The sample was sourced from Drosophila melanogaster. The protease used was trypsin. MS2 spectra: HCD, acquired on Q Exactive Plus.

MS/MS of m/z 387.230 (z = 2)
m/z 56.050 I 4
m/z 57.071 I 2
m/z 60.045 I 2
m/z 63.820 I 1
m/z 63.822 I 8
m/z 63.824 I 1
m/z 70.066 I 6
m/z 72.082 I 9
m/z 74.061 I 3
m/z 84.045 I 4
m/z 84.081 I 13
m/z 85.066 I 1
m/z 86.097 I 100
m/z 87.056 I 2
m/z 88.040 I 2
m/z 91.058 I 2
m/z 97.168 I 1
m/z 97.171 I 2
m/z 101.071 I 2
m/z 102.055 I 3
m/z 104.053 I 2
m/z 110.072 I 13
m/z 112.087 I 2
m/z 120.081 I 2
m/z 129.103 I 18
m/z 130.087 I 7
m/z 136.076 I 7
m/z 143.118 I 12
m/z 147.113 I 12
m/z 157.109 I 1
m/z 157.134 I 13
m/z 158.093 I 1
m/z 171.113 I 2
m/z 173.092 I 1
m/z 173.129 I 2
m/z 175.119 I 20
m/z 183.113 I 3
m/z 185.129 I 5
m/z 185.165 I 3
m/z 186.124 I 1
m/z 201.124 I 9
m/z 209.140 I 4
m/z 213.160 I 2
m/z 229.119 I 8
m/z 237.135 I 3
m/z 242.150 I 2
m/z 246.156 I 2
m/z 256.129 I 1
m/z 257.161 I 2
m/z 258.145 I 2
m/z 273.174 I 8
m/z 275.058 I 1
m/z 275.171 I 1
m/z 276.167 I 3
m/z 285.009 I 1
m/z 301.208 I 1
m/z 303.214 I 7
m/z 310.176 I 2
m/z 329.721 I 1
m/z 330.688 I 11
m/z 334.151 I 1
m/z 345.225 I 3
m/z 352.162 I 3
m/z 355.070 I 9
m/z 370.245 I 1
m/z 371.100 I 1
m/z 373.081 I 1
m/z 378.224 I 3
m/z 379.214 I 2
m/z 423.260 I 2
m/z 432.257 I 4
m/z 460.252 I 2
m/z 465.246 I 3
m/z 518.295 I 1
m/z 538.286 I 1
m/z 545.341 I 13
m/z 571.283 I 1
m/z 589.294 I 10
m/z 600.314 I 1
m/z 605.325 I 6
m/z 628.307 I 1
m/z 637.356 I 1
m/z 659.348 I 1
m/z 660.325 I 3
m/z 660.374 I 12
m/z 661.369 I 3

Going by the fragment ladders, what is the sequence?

A precursor at m/z 387.230 with charge 2+ means a neutral mass of 772.445 Da.

y ladder (C-terminus first), start = water + proton (19.018):
y1 175.119: +156.101 = R
y3 345.225: +170.106 = possibly A + V, or G + L/I
y4 432.257: +87.032 = S
y5 545.341: +113.084 = L/I
y6 660.374: +115.033 = D
Intact peptide (MH+) less the final y ion: 113.08 = L/I

That gives LDLS<170.106>R; these steps do not settle the rest. I and L are not distinguished.

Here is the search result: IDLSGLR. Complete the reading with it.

170.106: GL, 170.106 by calculation
Calculated mass 772.444 Da; observed 772.445 Da.

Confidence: probable, 90%
Ions assigned: y1 at 175.119; y3 at 345.225; y4 at 432.257; y5 at 545.341; y5++ at 273.174; y6 at 660.374; y6++ at 330.688; b2 at 229.119; y1-H2O at 157.109; y1-NH3 at 158.093; a2 at 201.124; precursor-H2O++ at 378.224; int. GL-CO at 143.118; int. GL at 171.113; int. LSG at 258.145; imm S at 60.045; imm L/I at 86.097; imm D at 88.040; imm R-NH3 at 112.087